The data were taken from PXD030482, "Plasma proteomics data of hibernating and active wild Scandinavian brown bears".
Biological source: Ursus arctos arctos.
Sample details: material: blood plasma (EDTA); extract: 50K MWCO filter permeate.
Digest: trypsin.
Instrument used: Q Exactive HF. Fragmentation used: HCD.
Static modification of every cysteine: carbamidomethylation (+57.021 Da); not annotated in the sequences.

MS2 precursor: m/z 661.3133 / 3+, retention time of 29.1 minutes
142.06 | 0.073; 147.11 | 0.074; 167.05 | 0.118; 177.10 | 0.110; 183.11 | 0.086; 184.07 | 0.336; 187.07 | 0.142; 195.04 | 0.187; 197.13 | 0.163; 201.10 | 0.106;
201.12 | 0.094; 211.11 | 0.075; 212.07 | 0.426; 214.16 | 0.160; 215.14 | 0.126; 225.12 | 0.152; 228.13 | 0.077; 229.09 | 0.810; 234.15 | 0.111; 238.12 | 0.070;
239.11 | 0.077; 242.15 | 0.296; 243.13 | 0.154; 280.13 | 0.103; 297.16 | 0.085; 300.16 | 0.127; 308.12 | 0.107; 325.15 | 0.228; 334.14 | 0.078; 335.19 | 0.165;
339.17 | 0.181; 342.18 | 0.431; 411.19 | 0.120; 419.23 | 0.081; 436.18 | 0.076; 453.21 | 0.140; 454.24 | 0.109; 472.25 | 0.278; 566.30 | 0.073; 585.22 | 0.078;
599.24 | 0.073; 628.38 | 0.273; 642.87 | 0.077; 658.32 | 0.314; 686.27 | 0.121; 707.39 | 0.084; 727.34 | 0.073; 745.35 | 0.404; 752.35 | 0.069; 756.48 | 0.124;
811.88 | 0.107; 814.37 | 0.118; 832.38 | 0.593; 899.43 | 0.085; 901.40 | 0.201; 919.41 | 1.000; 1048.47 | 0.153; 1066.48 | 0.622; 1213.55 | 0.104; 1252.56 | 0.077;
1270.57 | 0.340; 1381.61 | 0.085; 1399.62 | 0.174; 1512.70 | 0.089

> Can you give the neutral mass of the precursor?
Take the m/z, subtract 1.00728, multiply what remains by 3, and you get 1980.918 Da.

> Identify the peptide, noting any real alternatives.
NNLQLEGFFSSSGEHTSK, secure, 99%

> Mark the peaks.
147.11 is y1 | 187.07 is internal EG | 201.10 is a2 | 212.07 is b2-17 | 214.16 is internal LQ-28 | 215.14 is internal LE-28 | 225.12 is internal LE-18 | 228.13 is internal NL | 229.09 is b2 | 234.15 is y2 | 239.11 is internal HT | 242.15 is internal LQ | 243.13 is internal LE | 300.16 is internal LEG | 325.15 is b3-17 | 334.14 is internal EGF | 335.19 is y3 | 342.18 is b3 | 453.21 is b4-17 | 454.24 is y4-18 | 472.25 is y4 | 566.30 is b5-17 | 658.32 is y6 | 727.34 is y7-18 | 745.35 is y7 | 811.88 is y15-18^2+ | 814.37 is y8-18 | 832.38 is y8 | 899.43 is b8-17 | 901.40 is y9-18 | 919.41 is y9 | 1048.47 is y10-18 | 1066.48 is y10 | 1213.55 is y11 | 1252.56 is y12-18 | 1270.57 is y12 | 1381.61 is y13-18 | 1399.62 is y13 | 1512.70 is y14

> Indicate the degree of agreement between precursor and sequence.
The deviation from the calculated m/z of 661.3132 is +0.2 ppm.

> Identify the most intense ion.
The peak at m/z 919.41 comes from y9, that is, the last 9 residues (SSSGEHTSK), charge 1+.